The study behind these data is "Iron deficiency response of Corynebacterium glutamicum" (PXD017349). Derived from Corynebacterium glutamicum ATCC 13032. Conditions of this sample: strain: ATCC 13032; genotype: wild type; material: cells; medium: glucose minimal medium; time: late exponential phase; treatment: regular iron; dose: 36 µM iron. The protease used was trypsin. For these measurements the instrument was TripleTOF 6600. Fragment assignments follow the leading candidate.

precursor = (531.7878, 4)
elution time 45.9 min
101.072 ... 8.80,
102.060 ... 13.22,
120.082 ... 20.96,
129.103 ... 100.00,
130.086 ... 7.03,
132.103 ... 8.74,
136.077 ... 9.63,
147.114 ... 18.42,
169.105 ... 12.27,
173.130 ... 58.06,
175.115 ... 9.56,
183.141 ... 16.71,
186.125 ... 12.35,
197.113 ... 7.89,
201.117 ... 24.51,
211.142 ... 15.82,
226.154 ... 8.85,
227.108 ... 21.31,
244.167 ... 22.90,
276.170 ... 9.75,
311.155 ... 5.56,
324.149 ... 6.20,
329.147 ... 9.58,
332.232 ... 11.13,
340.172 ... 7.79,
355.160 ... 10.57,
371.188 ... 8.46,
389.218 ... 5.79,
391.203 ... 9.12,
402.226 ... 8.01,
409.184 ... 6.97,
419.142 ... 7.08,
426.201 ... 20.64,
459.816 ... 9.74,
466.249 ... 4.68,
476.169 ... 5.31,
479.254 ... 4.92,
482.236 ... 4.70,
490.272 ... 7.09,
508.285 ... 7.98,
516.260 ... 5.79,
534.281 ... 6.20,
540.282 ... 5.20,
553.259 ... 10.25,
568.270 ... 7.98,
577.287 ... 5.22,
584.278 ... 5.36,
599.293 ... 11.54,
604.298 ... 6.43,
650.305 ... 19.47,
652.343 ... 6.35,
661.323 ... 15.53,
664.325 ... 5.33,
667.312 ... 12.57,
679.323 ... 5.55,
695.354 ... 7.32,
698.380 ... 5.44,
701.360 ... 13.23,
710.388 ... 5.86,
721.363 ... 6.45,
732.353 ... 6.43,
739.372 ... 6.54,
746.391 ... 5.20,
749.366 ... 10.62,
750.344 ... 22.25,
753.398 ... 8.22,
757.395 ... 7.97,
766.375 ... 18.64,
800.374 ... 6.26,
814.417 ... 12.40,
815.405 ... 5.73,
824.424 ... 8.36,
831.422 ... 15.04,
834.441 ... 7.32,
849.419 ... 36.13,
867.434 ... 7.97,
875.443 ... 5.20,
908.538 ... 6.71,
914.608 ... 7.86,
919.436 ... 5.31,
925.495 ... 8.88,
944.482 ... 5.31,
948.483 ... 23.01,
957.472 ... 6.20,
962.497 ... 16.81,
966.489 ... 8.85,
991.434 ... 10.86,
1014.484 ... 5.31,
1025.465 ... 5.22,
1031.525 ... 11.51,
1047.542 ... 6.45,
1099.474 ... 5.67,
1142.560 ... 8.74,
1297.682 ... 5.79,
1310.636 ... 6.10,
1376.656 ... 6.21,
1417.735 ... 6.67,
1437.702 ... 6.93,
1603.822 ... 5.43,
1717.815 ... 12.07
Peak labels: [(147.114, "y1+"), (332.232, "y3+"), (534.281, "y5+"), (750.344, "y7+"), (849.419, "y8+"), (962.497, "y9+"), (695.354, "b7+"), (766.375, "b8+"), (966.489, "b10+"), (130.086, "y1-NH3+"), (732.353, "y7-H2O+"), (831.422, "y8-H2O+"), (944.482, "y9-H2O+"), (355.160, "b4-NH3+"), (540.282, "b6-H2O+"), (749.366, "b8-NH3+"), (948.483, "b10-H2O+"), (1047.542, "b11-H2O+"), (186.125, "a2+")]
Sequence: VNGTSVHAVTVPLVTDSDGKK - 90%
Explained intensity: 22%
Cleavages seen: 9 of 20
Source protein: Tyrosine--tRNA ligase (tyrS, Q8NQM8)
Taxon: Corynebacterium glutamicum
Neutral mass: 2123.122 Da